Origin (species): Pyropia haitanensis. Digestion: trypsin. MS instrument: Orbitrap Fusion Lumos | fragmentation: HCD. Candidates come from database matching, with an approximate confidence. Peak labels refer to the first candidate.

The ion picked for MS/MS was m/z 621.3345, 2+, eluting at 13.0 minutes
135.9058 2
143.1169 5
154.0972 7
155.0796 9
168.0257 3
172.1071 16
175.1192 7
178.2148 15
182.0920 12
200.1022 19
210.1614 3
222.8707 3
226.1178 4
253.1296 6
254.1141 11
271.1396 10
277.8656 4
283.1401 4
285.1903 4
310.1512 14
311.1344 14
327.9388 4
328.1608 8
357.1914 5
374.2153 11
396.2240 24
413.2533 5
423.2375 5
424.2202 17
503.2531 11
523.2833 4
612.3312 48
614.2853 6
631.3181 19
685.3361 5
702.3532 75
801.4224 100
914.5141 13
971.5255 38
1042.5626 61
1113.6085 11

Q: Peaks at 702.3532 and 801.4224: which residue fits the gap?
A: It works out to 99.0692, which fits valine (V) (residue mass 99.0684).

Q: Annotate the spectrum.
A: y1 = 175.1192, y3 = 374.2153, y4 = 503.2531, y5 = 631.3181, y6 = 702.3532, y7 = 801.4224, y8 = 914.5141, y9 = 971.5255, y10 = 1042.5626, y11 = 1113.6085, b2 = 200.1022, b3 = 271.1396, b4 = 328.1608, y3-NH3 = 357.1914, y5-NH3 = 614.2853, y6-NH3 = 685.3361, b2-H2O = 182.0920, b3-H2O = 253.1296, b3-NH3 = 254.1141, b4-H2O = 310.1512, b4-NH3 = 311.1344, b5-H2O = 423.2375, b5-NH3 = 424.2202, b6-NH3 = 523.2833, a2 = 172.1071, precursor-H2O++ = 612.3312

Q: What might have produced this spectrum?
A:
- QAAGIVAQEAQR (confident)